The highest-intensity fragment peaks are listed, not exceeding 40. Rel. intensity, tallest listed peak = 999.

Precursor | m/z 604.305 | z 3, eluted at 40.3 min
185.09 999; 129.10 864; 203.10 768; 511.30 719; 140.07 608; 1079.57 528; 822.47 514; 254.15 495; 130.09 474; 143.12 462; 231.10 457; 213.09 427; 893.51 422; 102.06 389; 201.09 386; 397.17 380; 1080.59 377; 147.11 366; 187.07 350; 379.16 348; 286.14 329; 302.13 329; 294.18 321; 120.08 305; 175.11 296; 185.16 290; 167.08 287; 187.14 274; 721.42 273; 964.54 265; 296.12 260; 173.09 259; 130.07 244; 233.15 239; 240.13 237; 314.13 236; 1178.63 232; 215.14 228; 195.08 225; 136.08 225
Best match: ETTTEAVDAATAEKVFK
Conf.: 0.99
Elemental formula: C78H127N19O30; Calculated mass: 1809.8996 Da; Share of listed intensity explained: 48%; Backbone bonds with an ion: 9 of 16; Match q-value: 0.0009; From protein: Immunoglobulin G-binding protein G (spg, P06654); Position in protein: 241-257; Precursor neutral mass: 1809.893 Da
Fragment annotation: 102.06 is a1, 120.08 is F immonium, 129.10 is y1-H2O, 130.09 is y1-NH3, 147.11 is y1, 203.10 is a2, 213.09 is b2-H2O, 231.10 is b2, 286.14 is int. AVD, 294.18 is y2, 302.13 is int. TEA, 314.13 is b3-H2O, 721.42 is y6, 822.47 is y7, 893.51 is y8, 964.54 is y9, 1079.57 is y10, 1178.63 is y11

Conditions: The sample analysed here came from Homo sapiens. Recorded for this sample: strain: Fujioka; material: cultured cells, crosslinked nuclear lysate; clinical group: acute myeloid leukemia; treatment: IgG isotype control pull-down; extract: RIME immunoprecipitate. Proteins were subjected to digestion with trypsin. For these measurements the instrument was Q Exactive and fragmentation was done by HCD.